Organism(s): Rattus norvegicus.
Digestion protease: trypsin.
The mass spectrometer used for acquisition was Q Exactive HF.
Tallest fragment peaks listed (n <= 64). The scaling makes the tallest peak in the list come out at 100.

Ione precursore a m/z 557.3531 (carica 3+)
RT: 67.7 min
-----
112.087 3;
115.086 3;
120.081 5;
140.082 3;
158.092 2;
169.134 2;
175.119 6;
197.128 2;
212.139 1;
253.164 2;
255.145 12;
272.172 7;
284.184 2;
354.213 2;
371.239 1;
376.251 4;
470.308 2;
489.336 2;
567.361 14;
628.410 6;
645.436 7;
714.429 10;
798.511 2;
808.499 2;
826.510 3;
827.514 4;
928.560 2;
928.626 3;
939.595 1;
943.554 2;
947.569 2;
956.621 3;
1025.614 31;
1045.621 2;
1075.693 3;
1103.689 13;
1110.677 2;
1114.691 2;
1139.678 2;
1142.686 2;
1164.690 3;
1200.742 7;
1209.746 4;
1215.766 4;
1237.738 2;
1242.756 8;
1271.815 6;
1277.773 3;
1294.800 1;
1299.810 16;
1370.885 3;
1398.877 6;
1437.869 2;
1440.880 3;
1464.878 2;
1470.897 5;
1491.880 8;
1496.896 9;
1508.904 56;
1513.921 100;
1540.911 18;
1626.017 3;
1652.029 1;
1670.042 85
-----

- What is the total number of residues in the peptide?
  Number of residues: 12.

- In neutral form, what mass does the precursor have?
  The expression (m/z − 1.00728) × 3 evaluates to 1669.037 Da.

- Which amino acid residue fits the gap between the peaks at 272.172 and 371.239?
  The interval measures 99.067 and matches valine (V), residue mass 99.068.

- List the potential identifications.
  1. [+304.2071]-ALRPTIFPVVPR - very high, 99%

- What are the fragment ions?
  112.087 (immonium R-NH3); 120.081 (immonium F); 158.092 (y1-NH3); 175.119 (y1); 255.145 (y2-NH3); 272.172 (y2); 284.184 (y5 2+); 354.213 (y3-NH3); 371.239 (y3); 376.251 (b1); 470.308 (y4); 489.336 (b2); 567.361 (y5); 628.410 (b3-NH3); 645.436 (b3); 714.429 (y6); 826.510 (b5-NH3); 827.514 (y7); 928.560 (y8); 928.626 (a6); 939.595 (b6-NH3); 956.621 (b6); 1025.614 (y9); 1075.693 (a7); 1103.689 (b7); 1164.690 (y10-NH3); 1200.742 (b8); 1271.815 (a9); 1277.773 (y11-NH3); 1294.800 (y11); 1299.810 (b9); 1370.885 (a10); 1398.877 (b10); 1670.042 (prec)